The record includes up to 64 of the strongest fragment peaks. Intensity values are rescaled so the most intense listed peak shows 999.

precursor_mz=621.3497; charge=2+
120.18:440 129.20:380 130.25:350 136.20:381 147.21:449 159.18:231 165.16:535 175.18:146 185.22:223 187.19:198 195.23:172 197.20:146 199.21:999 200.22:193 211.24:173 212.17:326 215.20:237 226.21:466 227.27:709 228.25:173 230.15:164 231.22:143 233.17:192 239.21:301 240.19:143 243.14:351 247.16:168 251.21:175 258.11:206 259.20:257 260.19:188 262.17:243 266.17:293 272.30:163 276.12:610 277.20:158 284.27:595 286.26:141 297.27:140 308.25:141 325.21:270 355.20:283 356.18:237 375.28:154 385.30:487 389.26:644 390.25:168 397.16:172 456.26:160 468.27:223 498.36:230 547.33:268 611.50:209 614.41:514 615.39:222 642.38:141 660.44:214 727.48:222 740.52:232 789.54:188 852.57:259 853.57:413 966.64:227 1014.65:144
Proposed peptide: M[Oxidation]QLLEIITHK (99%)
Modifications: oxidation on M1
Theoretical neutral mass: 1240.6849 Da
Precursor error: -0.1 ppm
Share of listed intensity explained: 34%
Cleavages seen: 8 of 9
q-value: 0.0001
Protein match: Trifunctional enzyme subunit alpha, mitochondrial (410325, A0A7M7R7K7)
Residues: 508-517
Protein's organism: Apis mellifera
Neutral mass: 1240.685 Da
Order taken from the database: M1-Q2
Assignments:
- y1 +K, 147.21
- y2 +H, 284.27
- y3 +T, 385.30
- y4 +I, 498.36
- y5 +I, 611.50
- y6 +E, 740.52
- y7 +L, 853.57
- y8 +L, 966.64
- b2 +M[Oxidation]Q, 276.12
- b3 +L, 389.26
- y1-H2O, 129.20
- y2-H2O, 266.17
- b2-H2O, 258.11
- b2-NH3, 259.20
- b6-NH3, 727.48
- a1, 120.18
- b3 isotope, 390.25

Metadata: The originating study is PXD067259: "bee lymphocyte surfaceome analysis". Sample origin: Apis mellifera. Recorded for this sample: material: hemocytes; extract: cell-surface tryptic shaving peptides. Protease used: trypsin. Spectra were acquired by HCD fragmentation; the instrument was Orbitrap Exploris 240. Fragment tolerance: 0.5 m/z.